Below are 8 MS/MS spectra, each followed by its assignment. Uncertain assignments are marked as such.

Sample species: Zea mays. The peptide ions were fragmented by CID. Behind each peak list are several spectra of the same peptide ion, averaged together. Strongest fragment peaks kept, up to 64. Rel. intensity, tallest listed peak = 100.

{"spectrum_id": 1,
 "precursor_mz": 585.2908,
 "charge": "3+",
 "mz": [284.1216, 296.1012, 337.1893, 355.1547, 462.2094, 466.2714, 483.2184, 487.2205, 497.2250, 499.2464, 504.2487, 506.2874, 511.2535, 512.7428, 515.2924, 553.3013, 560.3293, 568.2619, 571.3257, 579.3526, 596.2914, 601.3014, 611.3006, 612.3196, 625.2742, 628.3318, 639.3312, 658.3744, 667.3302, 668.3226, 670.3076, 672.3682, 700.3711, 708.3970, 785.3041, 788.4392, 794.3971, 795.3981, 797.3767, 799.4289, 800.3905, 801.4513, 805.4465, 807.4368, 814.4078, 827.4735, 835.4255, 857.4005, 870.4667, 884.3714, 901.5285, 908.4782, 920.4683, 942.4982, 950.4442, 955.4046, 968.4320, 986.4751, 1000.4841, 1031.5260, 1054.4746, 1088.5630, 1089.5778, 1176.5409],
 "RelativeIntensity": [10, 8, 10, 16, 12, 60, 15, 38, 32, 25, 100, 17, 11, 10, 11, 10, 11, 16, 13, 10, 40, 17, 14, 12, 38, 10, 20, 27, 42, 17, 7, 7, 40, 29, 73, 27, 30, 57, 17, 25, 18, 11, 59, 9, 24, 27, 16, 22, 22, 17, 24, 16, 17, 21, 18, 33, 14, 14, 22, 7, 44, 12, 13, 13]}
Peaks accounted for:
462.2094 y4
625.2742 y5 +Y
785.3041 y6 +C[Carbamidomethyl]
884.3714 y7 +V
955.4046 y8 +A
1054.4746 y9 +V
504.2487 b5
601.3014 b6 +P
700.3711 b7 +V
799.4289 b8 +V
870.4667 b9 +A
568.2619 y10-H2O++
487.2205 b5-NH3
672.3682 a7
Putative IDs: {"KFGGNPVVAVC[Carbamidomethyl]YAEDK": "almost certain, 99%"}
Theoretical neutral mass: 1752.8505 Da
Matched intensity: 33%

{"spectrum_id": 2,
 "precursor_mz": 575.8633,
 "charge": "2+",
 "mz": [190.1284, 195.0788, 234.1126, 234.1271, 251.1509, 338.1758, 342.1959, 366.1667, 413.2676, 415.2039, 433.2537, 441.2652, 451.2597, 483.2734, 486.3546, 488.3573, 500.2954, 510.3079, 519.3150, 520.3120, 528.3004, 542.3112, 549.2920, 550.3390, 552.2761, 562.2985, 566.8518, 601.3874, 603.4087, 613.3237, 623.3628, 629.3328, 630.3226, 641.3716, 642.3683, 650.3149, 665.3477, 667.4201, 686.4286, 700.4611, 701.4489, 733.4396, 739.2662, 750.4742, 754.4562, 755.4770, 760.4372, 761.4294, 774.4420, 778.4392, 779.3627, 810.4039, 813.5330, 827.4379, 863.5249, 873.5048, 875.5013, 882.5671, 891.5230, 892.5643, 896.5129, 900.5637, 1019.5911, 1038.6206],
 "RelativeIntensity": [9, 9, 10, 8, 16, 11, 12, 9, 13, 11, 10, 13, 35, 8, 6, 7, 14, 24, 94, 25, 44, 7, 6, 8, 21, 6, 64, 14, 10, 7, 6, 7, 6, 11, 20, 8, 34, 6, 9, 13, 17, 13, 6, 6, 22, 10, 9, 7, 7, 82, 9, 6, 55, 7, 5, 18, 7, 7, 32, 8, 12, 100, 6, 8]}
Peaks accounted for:
486.3546 y4
601.3874 y5 +D
700.4611 y6 +V
813.5330 y7 +L
900.5637 y8 +S
519.3150 y9++ +H
251.1509 b2 +IH
338.1758 b3 +S
451.2597 b4 +L
550.3390 b5 +V
665.3477 b6 +D
778.4392 b7 +L
891.5230 b8 +L
882.5671 y8-H2O
1019.5911 y9-H2O
510.3079 y9-H2O++
433.2537 b4-H2O
760.4372 b7-H2O
873.5048 b8-H2O
863.5249 a8
566.8518 p-H2O++
342.1959 int(DLL)
441.2652 int(LVDL)
761.4294 b7-H2O isotope
Putative IDs: {"IHSLVDLLLK": "almost certain, 99%"}
Theoretical neutral mass: 1149.7121 Da
Matched intensity: 61%

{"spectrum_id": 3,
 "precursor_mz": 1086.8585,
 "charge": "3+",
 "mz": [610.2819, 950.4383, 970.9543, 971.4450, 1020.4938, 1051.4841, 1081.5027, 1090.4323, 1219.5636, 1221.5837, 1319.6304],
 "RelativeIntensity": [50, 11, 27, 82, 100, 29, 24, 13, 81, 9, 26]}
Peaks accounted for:
950.4383 y9
1051.4841 y10 +T
1219.5636 y12 +PA
610.2819 y12++
970.9543 b19++
1020.4938 b20++ +V
Putative IDs: {"KPALDSPSQQGDSSINSEVVPATQTGDESVSK": "about even, 60%", "something else": "about even, 40%"}

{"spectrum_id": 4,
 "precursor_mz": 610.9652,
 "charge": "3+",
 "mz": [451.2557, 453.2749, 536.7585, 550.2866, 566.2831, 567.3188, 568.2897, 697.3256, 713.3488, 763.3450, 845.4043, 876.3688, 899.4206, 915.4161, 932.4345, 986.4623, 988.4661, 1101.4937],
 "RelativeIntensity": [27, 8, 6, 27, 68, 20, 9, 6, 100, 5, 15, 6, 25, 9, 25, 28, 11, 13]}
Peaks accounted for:
451.2557 y3 +YIR
566.2831 y4 +D
713.3488 y5 +F
899.4206 y6 +W
986.4623 y7 +S
1101.4937 y8 +D
453.2749 b4
567.3188 b5 +N
845.4043 b7 +YD
932.4345 b8 +S
550.2866 b5-NH3
915.4161 b8-NH3
763.3450 b12-H2O++
Putative IDs: {"KNPLNYDSWFDYIR": "almost certain, 99%"}
Theoretical neutral mass: 1829.8737 Da
Matched intensity: 91%

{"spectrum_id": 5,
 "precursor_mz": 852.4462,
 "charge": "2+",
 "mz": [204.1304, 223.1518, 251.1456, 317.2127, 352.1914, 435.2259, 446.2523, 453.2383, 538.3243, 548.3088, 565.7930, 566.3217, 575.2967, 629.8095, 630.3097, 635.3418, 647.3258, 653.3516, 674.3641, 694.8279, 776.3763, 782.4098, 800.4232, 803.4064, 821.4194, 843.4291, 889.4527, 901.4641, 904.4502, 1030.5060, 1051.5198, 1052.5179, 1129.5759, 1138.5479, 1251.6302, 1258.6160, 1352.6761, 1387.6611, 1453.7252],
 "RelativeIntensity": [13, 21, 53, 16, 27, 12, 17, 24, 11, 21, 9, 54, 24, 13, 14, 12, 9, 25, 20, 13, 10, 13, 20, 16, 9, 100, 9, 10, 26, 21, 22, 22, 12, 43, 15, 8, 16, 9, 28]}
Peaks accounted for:
204.1304 y2 +GK
317.2127 y3 +L
446.2523 y4 +E
575.2967 y5 +E
674.3641 y6 +V
803.4064 y7 +E
904.4502 y8 +T
1051.5198 y9 +F
1138.5479 y10 +S
1251.6302 y11 +L
1352.6761 y12 +T
1453.7252 y13 +T
251.1456 b2 +HL
352.1914 b3 +T
453.2383 b4 +T
566.3217 b5 +L
653.3516 b6 +S
800.4232 b7 +F
901.4641 b8 +T
1030.5060 b9 +E
1129.5759 b10 +V
1258.6160 b11 +E
629.8095 b11++
1387.6611 b12 +E
435.2259 b4-H2O
548.3088 b5-H2O
635.3418 b6-H2O
782.4098 b7-H2O
223.1518 a2
538.3243 a5
843.4291 p-H2O++
630.3097 b11++ isotope
1052.5179 y9 isotope
Putative IDs: {"HLTTLSFTEVEELGK": "almost certain, 99%"}
Theoretical neutral mass: 1702.8778 Da
Matched intensity: 93%

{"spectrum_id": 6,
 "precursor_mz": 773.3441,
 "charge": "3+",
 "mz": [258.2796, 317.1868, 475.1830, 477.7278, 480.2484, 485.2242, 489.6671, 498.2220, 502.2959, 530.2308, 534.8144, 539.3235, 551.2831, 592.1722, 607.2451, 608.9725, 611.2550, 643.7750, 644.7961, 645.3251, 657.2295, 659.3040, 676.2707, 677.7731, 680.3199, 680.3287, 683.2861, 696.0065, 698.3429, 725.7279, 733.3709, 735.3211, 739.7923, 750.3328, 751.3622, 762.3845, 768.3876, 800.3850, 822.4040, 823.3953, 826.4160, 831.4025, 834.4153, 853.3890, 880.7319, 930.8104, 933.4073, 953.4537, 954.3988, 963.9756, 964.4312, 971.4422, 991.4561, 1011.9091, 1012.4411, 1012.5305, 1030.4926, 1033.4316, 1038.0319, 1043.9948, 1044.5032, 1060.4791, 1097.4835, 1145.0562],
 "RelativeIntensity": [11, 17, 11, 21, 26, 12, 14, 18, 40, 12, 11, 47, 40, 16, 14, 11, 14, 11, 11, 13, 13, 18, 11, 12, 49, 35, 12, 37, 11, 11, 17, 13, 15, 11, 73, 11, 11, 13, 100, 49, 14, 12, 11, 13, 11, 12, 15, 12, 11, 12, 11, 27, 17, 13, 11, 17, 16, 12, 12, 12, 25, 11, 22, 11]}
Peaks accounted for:
317.1868 y3 +AAR
480.2484 y4 +Y
551.2831 y5 +A
680.3287 y6 +E
751.3622 y7 +A
822.4040 y8 +A
953.4537 y9 +M
1097.4835 y11 +GS
502.2959 b5
933.4073 b10
800.3850 b9-H2O
823.3953 y8 isotope
Putative IDs: {"LAFAVGDSGDGC[Carbamidomethyl]AGSMAAEAYAAR": "highly likely, 90%"}
Theoretical neutral mass: 2317.0103 Da
Matched intensity: 36%

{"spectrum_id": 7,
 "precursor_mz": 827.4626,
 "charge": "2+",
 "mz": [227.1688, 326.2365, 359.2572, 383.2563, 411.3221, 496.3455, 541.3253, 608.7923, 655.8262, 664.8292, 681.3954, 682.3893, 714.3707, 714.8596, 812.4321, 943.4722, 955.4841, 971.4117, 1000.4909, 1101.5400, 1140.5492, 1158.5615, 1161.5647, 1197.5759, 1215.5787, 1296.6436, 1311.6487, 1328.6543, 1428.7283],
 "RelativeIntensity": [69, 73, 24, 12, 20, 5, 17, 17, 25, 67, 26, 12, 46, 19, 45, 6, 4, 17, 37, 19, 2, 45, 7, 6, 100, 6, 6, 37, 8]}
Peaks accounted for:
359.2572 y3 +LVK
681.3954 y6 +GQH
812.4321 y7 +M
943.4722 y8 +M
1000.4909 y9 +G
1101.5400 y10 +T
1215.5787 y12 +GG
1328.6543 y13 +I
664.8292 y13++
714.3707 y14++ +V
227.1688 b2 +IL
326.2365 b3 +V
496.3455 b5 +IG
1158.5615 b12
1197.5759 y12-H2O
1311.6487 y13-NH3
655.8262 y13-H2O++
955.4841 b10-H2O
1140.5492 b12-H2O
383.2563 int(LVIG)
682.3893 y6 isotope
Putative IDs: {"ILVIGGTGMMGQHLVK": "almost certain, 99%"}
Theoretical neutral mass: 1652.9106 Da
Matched intensity: 86%

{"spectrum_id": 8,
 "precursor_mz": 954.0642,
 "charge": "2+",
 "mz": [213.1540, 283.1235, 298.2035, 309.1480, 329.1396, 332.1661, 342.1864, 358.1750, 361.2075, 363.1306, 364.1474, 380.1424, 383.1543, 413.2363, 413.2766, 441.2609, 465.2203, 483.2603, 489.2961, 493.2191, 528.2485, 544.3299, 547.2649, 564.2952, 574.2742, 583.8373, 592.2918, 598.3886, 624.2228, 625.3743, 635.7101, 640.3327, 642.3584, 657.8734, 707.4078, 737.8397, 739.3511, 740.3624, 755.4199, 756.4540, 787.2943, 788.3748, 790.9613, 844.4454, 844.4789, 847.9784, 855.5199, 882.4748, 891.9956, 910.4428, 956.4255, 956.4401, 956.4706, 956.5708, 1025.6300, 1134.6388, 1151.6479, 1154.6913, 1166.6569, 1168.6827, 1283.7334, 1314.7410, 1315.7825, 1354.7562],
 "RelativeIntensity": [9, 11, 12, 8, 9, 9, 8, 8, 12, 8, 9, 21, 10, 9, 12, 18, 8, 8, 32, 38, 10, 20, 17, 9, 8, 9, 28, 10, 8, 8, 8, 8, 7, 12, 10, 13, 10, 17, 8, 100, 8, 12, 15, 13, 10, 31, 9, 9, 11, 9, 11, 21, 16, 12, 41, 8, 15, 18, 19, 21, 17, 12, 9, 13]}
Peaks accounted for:
361.2075 y3 +VDK
489.2961 y4 +K
756.4540 y7 +PGI
855.5199 y8 +V
1025.6300 y10 +GI
847.9784 y16++
213.1540 b2 +IV
441.2609 b4 +DI
625.3743 b6 +LA
882.4748 b8 +EQ
1151.6479 b11 +GIV
642.3584 y6-NH3
1134.6388 b11-NH3
413.2766 a4
298.2035 int(ILA)
329.1396 int(AEQ)
413.2363 int(DILA)
Putative IDs: {"IVDILAEQGIVPGIKVDK": "highly likely, 90%"}
Theoretical neutral mass: 1906.1139 Da
Matched intensity: 36%